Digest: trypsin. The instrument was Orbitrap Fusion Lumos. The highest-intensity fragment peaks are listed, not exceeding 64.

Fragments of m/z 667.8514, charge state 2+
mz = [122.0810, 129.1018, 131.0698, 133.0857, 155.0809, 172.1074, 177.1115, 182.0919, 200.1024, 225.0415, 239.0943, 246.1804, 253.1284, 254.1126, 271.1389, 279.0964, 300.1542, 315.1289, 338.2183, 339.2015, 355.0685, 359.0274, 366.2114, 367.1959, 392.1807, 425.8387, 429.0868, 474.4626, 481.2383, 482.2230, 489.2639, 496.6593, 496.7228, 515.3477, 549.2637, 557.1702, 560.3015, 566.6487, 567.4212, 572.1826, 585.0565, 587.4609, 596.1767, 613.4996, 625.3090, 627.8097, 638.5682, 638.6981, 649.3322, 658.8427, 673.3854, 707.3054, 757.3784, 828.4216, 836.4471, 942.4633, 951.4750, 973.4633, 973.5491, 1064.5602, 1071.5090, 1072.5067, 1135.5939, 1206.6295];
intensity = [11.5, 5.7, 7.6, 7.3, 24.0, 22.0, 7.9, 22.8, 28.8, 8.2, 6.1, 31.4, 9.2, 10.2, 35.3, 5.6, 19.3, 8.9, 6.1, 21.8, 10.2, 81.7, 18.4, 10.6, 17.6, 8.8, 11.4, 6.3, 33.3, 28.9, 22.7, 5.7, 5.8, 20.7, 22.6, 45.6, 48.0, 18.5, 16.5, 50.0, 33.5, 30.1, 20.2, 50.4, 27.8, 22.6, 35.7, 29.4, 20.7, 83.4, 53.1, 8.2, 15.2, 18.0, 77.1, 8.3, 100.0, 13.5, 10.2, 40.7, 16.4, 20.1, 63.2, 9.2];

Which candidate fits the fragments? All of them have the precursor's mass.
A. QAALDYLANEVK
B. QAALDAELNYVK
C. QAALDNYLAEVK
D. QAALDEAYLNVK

(A)
Tally of matched b and y ions: 11 for A, 8 for B, 8 for C and 8 for D.

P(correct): 0.99
Identified fragments: 129.1018 (y1-H2O) | 172.1074 (a2) | 182.0919 (b2-H2O) | 200.1024 (b2) | 246.1804 (y2) | 253.1284 (b3-H2O) | 254.1126 (b3-NH3) | 271.1389 (b3) | 279.0964 (DY internal) | 300.1542 (ALD internal) | 315.1289 (ANE internal) | 366.2114 (b4-H2O) | 367.1959 (b4-NH3) | 392.1807 (LDY internal) | 481.2383 (b5-H2O) | 482.2230 (b5-NH3) | 489.2639 (y4) | 560.3015 (y5) | 658.8427 (p-H2O++) | 673.3854 (y6) | 757.3784 (b7-H2O) | 828.4216 (b8-H2O) | 836.4471 (y7) | 942.4633 (b9-H2O) | 951.4750 (y8) | 1064.5602 (y9) | 1071.5090 (b10-H2O) | 1072.5067 (b10-H2O 13C) | 1135.5939 (y10) | 1206.6295 (y11)